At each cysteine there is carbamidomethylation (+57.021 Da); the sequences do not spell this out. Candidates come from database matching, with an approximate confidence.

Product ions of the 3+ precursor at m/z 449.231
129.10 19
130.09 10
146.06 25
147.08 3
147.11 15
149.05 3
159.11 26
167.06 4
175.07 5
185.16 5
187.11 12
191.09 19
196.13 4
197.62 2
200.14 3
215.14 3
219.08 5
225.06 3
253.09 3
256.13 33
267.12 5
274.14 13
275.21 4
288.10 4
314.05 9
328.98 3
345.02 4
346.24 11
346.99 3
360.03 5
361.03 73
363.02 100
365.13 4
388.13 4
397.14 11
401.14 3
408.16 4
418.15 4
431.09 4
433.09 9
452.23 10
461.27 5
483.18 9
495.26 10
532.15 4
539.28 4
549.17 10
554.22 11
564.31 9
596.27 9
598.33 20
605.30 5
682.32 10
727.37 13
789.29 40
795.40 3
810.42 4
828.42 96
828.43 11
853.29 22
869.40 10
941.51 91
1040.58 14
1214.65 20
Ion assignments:
y7: 828.42
y8: 941.51
int(SSV-H2O): 256.13
y5: 598.33
y11: 1214.65
a2: 191.09
y1-H2O: 129.10
y1: 147.11
y9: 1040.58
y6: 727.37
int(SSV): 274.14
y3: 346.24
y1-NH3: 130.09
int(HDAK): 452.23
y10^2+: 564.31
int(TEHD): 483.18
y4: 461.27
b2: 219.08
y2: 275.21
b3-H2O: 288.10
y7-H2O: 810.42
Best hit: MSSVITEHDAKK
Probability correct: 99%
Formula: C56H96N16O20S | Bond coverage: 11 of 11 | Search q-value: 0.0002 | Residues the ladder does not order: none

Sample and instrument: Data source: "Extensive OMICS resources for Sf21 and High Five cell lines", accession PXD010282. The study's record names Spodoptera frugiperda and Trichoplusia ni. Sample details: strain: High Five; material: cells; extract: tryptic peptides, high pH reversed-phase prefractionated; method: MaxQuant Andromeda peak list, HCD FTMS. The enzyme used for digestion was trypsin. Multiply charged fragments may be listed at their singly charged m/z, since the data were charge-deconvoluted.